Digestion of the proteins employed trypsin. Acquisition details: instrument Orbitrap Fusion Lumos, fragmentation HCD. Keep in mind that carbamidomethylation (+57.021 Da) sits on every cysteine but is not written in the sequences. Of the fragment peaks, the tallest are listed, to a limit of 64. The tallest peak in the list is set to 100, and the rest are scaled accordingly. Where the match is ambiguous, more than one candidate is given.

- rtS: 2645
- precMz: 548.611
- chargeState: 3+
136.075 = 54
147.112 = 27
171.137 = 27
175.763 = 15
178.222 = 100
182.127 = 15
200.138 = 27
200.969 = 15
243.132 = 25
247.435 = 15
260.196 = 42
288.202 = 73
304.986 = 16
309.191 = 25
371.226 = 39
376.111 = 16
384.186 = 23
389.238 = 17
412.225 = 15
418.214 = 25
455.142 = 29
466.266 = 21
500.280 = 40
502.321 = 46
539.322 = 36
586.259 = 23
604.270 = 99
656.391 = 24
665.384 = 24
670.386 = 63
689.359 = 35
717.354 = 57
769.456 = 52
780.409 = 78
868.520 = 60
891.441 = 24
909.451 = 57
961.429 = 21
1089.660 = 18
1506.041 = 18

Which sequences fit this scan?
EGSKYGIEDYLEIK
How sure: firm, 99%

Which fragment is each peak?
136.075 → immonium Y
147.112 → y_1
243.132 → internal IE
260.196 → y_2
371.226 → y_3-18
384.186 → b_4-18
389.238 → y_3
502.321 → y_4
604.270 → b_6-18
665.384 → y_5
717.354 → b_7-18
780.409 → y_6
891.441 → y_7-18
909.451 → y_7
961.429 → b_9-18
Likely also present: QVVVGLPDIR/2 at m/z 548.33, with y_2 288.202, y_4 500.280, y_6 670.386, y_7 769.456, y_8 868.520